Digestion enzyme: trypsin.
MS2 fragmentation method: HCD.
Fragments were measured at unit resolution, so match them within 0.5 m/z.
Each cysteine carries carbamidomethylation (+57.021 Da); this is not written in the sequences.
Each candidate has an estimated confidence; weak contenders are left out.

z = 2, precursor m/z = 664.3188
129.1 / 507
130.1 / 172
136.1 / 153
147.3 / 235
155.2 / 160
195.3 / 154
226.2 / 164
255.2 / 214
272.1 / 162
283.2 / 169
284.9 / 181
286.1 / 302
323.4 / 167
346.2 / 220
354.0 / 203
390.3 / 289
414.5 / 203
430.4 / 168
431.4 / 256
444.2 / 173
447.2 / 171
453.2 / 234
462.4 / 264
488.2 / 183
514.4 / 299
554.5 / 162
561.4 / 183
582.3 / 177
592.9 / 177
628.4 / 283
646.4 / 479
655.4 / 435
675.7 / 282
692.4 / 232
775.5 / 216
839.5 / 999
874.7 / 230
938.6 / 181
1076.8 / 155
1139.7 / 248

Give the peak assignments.
y(1) +K = 147.3; y(4) +NGI = 431.4; y(6) +NM(+15.99) = 692.4; y(7) +F = 839.5; y(8) +V = 938.6; y(11) +GGS = 1139.7; b(5) = 390.3; y(1)-H2O = 129.1; y(5)-NH3 or y(11)-H2O++ = 561.4; precursor-H2O++ = 655.4

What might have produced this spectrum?
STGGSVFNM(+15.99)NGIK 99%

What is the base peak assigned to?
That peak, m/z 839.5, is y(7): the last 7 residues (FNMNGIK), charge 1+.